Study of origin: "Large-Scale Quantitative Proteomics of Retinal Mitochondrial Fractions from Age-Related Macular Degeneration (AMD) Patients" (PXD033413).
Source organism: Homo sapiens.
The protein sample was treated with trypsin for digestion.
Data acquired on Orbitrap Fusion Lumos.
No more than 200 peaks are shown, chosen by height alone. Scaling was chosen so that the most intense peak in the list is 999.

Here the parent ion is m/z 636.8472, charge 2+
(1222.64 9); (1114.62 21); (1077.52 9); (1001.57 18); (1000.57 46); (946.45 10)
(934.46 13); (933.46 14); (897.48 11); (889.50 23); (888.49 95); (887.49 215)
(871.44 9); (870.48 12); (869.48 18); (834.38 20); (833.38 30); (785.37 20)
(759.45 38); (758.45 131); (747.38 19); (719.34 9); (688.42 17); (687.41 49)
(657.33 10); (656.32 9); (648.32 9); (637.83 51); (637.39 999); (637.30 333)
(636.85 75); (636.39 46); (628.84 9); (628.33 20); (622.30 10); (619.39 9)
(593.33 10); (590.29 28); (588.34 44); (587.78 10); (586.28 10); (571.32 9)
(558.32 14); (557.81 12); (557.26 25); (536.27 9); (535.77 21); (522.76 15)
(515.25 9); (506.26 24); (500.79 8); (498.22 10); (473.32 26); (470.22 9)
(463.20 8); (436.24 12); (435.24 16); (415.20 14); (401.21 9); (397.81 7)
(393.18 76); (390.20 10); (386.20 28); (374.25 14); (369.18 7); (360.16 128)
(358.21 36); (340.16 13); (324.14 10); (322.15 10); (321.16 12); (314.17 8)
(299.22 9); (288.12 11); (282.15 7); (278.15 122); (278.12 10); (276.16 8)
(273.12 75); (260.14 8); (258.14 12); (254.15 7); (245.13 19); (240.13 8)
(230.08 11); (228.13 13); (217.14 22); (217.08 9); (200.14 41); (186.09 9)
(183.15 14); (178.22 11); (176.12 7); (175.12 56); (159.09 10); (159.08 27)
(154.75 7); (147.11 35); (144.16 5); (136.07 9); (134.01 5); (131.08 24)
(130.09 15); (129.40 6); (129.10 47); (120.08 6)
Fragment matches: 175.12 -> y1 | 374.25 -> y3 | 473.32 -> y4 | 588.34 -> y5 | 687.41 -> y6 | 758.45 -> y7 | 887.49 -> y8 | 1000.57 -> y9 | 500.79 -> y9^2 | 1114.62 -> y10 | 557.81 -> y10^2 | 593.33 -> y11^2 | 159.08 -> b2 | 273.12 -> b3 | 386.20 -> b4 | 515.25 -> b5 | 586.28 -> b6 | 571.32 -> y5-17 | 869.48 -> y8-18 | 435.24 -> y8-18^2 | 498.22 -> b5-17 | 131.08 -> a2 | 358.21 -> a4 | 628.33 -> p-17^2 | 636.85 -> p^2 | 186.09 -> internal AN | 200.14 -> internal AK | 228.13 -> internal NI | 314.17 -> internal IEA | 176.12 -> y1 isotope | 558.32 -> y10^2 isotope | 628.84 -> p-17^2 isotope | 688.42 -> y6 isotope | 759.45 -> y7 isotope | 870.48 -> y8-18 isotope | 888.49 -> y8 isotope | 889.50 -> y8 2nd isotope | 1001.57 -> y9 isotope
Proposed sequence: SANIEAVDVAKR
How sure: firm
Modified residues: none
Molecular formula: C53H93N17O19
Mass error: -2.8 ppm
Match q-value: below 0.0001
Neutral mass: 1271.680 Da
Order taken from the database: A10-K11